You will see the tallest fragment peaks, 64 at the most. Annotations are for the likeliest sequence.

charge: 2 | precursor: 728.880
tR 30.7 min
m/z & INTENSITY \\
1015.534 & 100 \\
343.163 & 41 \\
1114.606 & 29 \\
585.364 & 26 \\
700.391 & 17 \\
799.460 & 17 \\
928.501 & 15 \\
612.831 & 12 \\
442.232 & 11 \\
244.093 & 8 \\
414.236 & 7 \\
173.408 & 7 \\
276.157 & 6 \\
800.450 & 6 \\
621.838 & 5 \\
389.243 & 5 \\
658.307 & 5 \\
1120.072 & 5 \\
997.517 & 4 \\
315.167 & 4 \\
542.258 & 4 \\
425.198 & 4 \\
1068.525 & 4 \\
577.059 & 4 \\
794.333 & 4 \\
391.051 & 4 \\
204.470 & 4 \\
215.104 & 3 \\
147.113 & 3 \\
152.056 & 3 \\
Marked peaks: {"147.113": "y1", "276.157": "y2", "389.243": "y3", "585.364": "y5", "700.391": "y6", "799.460": "y7", "928.501": "y8", "1015.534": "y9", "1114.606": "y10", "621.838": "y11^2", "215.104": "b2", "343.163": "b3", "442.232": "b4", "658.307": "b6", "1068.525": "b10", "997.517": "y9-H2O", "612.831": "y11-H2O^2", "315.167": "a3", "414.236": "a4", "244.093": "DQ internal"}
Suggested sequence: VDQVSEVDPVIEK
Probability: 0.99
Molecular formula: C63H105N15O24; Calculated mass: 1455.7457 Da; Share of listed intensity explained: 88%; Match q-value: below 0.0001; Protein match: Acetolactate synthase (ilvB1, A0A0D8FW45); Organism: Ferrimicrobium acidiphilum; Observed mass: 1455.745 Da

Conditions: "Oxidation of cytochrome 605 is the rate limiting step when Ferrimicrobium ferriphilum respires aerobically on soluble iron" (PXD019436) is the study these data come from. Sampled organism(s): Ferrimicrobium acidiphilum DSM 19497. Recorded for this sample: strain: DSM 19497; material: cells. The digestion used trypsin. MS instrument: Orbitrap Fusion | fragmentation: HCD.